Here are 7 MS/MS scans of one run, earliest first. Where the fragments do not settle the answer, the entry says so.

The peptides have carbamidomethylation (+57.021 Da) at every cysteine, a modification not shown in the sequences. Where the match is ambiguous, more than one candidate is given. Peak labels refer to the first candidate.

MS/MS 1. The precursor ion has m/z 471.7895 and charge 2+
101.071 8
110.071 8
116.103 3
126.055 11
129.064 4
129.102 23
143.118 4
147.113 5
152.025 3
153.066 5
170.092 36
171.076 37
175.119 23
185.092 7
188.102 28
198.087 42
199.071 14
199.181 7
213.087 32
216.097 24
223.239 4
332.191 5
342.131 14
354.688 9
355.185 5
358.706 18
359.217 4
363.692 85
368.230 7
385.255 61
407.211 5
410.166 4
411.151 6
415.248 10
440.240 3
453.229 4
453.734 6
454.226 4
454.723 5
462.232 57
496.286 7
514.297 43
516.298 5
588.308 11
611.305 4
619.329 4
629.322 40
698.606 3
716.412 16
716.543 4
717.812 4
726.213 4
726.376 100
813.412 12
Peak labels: none
Candidate: no reliable match
Precursor neutral mass: 941.564 Da
Seems to contain ions of: QSPDEPLR (2+, m/z 471.24): y1 175.119, b2 216.097, y3 385.255, y4 514.297, y5 629.322, y6 726.376, y7 813.412

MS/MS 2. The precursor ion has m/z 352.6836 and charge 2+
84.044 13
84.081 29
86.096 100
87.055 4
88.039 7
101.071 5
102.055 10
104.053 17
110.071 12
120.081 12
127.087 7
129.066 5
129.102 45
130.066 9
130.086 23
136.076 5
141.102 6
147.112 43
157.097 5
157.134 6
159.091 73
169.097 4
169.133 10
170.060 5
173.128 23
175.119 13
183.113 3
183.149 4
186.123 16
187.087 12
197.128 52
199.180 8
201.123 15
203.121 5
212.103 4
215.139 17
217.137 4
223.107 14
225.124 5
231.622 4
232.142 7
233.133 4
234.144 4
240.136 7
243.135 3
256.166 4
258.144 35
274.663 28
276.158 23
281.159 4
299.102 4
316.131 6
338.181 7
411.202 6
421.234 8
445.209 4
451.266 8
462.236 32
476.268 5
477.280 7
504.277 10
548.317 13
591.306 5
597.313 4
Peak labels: none
Candidate: none found
Precursor neutral mass: 703.353 Da

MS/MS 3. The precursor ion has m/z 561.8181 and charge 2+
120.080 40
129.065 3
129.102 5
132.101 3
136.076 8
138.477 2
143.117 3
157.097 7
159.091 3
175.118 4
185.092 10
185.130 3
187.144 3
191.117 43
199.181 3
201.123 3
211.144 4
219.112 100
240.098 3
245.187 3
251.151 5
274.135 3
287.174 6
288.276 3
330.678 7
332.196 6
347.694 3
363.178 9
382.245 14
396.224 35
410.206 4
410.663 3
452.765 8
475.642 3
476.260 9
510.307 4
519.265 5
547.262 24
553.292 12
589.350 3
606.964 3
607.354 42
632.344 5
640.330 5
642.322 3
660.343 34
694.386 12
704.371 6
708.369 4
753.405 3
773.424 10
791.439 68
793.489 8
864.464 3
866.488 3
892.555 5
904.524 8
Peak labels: none
Candidate: no peptide assigned
Precursor neutral mass: 1121.622 Da

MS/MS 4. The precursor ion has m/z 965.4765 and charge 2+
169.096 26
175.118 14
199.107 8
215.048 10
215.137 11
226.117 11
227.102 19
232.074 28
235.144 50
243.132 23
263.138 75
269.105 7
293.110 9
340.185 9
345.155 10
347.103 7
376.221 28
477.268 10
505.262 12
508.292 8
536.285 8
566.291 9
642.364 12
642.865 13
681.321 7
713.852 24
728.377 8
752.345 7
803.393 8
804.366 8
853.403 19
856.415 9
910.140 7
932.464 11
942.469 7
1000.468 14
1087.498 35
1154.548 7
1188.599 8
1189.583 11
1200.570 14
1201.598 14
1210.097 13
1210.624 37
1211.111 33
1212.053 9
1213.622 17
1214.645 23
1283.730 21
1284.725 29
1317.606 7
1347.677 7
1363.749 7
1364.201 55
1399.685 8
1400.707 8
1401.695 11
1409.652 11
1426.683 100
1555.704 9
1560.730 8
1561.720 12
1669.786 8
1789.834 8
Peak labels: none
Candidate: none found
Precursor neutral mass: 1928.938 Da
Seems to contain ions of: YVLEPEISFTADNSFAK (2+, m/z 965.97): b2 263.138, b3 376.221, b4 505.262, y5 566.291, y6 681.321, y8 853.403, y9 1000.468, y13 1426.683

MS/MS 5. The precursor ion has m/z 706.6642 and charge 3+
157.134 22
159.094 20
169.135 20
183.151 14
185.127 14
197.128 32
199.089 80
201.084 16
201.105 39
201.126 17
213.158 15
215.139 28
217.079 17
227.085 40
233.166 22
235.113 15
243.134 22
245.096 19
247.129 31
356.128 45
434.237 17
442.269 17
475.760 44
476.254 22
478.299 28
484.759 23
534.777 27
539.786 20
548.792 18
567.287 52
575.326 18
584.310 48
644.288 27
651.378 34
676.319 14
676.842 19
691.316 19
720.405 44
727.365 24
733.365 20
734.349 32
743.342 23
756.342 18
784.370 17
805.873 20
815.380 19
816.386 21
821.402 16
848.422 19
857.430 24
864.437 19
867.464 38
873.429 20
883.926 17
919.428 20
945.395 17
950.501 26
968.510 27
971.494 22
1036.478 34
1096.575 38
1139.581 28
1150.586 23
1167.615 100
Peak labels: none
Candidate: no reliable match
Precursor neutral mass: 2116.971 Da

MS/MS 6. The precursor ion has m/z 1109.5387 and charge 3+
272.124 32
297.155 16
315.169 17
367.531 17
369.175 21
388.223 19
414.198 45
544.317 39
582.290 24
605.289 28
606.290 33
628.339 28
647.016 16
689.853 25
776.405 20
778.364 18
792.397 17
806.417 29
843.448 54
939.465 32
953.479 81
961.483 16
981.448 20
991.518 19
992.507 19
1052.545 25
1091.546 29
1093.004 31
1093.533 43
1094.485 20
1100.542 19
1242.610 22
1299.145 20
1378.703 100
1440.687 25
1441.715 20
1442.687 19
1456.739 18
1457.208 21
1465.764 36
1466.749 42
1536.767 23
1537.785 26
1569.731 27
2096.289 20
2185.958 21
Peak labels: none
Candidate: not identified
Precursor neutral mass: 3325.594 Da

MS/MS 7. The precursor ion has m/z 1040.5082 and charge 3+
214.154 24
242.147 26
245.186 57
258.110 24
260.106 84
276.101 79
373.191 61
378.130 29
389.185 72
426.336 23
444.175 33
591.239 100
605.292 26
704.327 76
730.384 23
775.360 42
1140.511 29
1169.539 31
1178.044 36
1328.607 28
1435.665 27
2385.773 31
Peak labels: none
Candidate: unassigned
Precursor neutral mass: 3118.503 Da

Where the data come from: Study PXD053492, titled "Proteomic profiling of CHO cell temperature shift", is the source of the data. Sample origin: Cricetulus griseus. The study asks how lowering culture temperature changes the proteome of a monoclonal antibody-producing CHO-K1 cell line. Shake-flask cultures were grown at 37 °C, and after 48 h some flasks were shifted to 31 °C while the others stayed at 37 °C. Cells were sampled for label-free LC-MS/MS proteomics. Conditions of this sample: strain: CHO-K1 (monoclonal antibody producing); material: cells; medium: SFM-II; treatment: 37 °C (no shift). The protein sample was treated with trypsin for digestion. The mass spectrometer used was Orbitrap Eclipse, with HCD as the fragmentation method.